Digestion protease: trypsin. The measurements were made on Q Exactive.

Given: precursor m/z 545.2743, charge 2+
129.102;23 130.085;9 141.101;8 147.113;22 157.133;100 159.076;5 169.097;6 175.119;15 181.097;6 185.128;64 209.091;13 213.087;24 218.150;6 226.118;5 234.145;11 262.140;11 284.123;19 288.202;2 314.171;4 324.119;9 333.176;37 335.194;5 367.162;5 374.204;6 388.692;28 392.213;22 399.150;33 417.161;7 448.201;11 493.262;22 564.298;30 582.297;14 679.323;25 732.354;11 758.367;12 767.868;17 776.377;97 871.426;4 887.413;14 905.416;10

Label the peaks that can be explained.
147.113 → y1 +K
234.145 → y2 +S
335.194 → y3 +T
392.213 → y4 +G
493.262 → y5 +T
564.298 → y6 +A
679.323 → y7 +D
776.377 → y8 +P
388.692 → y8 2+
905.416 → y9 +E
185.128 → b2 +AL
314.171 → b3 +E
129.102 → y1-H2O
130.085 → y1-NH3
374.204 → y4-H2O
758.367 → y8-H2O
887.413 → y9-H2O
157.133 → a2
159.076 → TG internal
213.087 → PD internal
284.123 → PDA internal

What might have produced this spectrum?
ALEPDATGTSK
How sure: 99%

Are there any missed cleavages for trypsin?
None present.

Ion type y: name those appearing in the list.
y1, y2, y3, y4, y5, y6, y7, y8 and y9.

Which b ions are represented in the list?
b2 and b3.

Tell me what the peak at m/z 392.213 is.
The m/z 392.213 peak is y4, meaning the last 4 residues (GTSK), charge 1+.